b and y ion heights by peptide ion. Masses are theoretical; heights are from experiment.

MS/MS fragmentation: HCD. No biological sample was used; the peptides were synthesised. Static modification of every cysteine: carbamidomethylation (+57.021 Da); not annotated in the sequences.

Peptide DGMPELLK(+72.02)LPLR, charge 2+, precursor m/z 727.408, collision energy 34
173.06,9 <b2>
175.12,34 <y1>
288.20,7 <y2>
385.26,39 <y3>
498.34,37 <y4>
575.86,38 <y9++>
698.46,65 <y5>
811.54,61 <y6>
924.62,71 <y7>
1053.67,34 <y8>
1150.72,100 <y9>

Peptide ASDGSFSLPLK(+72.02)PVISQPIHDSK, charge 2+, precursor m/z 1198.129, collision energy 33
234.14,8 <y2>
349.17,7 <y3>
486.23,26 <y4>
565.23,8 <b6>
652.26,7 <b7>
696.37,96 <y6>
710.89,5 <y12++>
765.34,9 <b8>
872.50,11 <y15++>
911.46,26 <y8>
1024.54,16 <y9>
1123.61,5 <y10>
1220.66,100 <y11>
1420.78,17 <y12>
1533.86,5 <y13>
1630.92,77 <y14>

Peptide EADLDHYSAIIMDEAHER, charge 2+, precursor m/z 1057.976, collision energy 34
175.12,80 <y1>
316.11,17 <b3>
544.22,11 <b5>
641.30,65 <y5>
681.28,46 <b6>
756.33,19 <y6>
786.37,19 <y13++>
844.35,45 <b7>
887.37,31 <y7>
1000.45,62 <y8>
1002.42,16 <b9>
1113.54,33 <y9>
1184.57,46 <y10>
1271.60,100 <y11>
1434.67,69 <y12>
1571.73,17 <y13>